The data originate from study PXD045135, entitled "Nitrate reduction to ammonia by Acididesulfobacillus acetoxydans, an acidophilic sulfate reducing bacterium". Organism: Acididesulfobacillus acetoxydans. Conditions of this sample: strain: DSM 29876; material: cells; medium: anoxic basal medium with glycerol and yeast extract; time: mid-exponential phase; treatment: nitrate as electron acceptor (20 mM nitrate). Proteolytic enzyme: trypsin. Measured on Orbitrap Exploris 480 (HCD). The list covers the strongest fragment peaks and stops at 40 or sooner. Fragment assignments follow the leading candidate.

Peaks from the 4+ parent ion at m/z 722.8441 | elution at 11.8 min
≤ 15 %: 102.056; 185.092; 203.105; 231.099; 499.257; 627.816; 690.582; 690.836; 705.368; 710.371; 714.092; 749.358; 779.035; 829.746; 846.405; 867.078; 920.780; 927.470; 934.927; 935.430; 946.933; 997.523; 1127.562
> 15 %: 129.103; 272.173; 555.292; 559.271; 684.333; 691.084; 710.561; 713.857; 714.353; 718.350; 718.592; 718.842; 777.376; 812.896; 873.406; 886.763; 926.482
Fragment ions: 272.173 y2 +PR | 555.292 y5 +PGE | 684.333 y6 +E | 926.482 y9 +GGK | 997.523 y10 +A | 499.257 y10(2+) | 627.816 y13(2+) +GAE | 777.376 y17(2+) | 812.896 y18(2+) +A | 934.927 y20(2+) +DE | 886.763 y27(3+) | 690.582 y28(4+) +T | 231.099 b2 +ET | 559.271 b10-H2O(2+) | 873.406 b18-NH3(2+) | 102.056 a1 | 203.105 a2 | 718.350 prec-H2O(4+) | 718.592 prec-NH3(4+) | 690.836 y28(4+) iso1 | 691.084 y28(4+) iso2 | 718.842 prec-NH3(4+) iso1 | 935.430 y20(2+) iso1
Possible sequences:
#1 ETGDFSRVKDEAGGGQGAEAGGKEPGEPR (0.90)
Formula: C118H186N38O47
Error: +4.9 ppm
Matched intensity: 72%
Source protein: Protein GrpE (grpE, A0A8S0VVF0)
Position in protein: 32-60
Species: Acididesulfobacillus acetoxydans
Precursor neutral mass: 2887.347 Da
Order not fixed by the main ion series: G3-K9, D10-E11, G13-Q16, G17-E19, G21-K23, P25-E27, P28-R29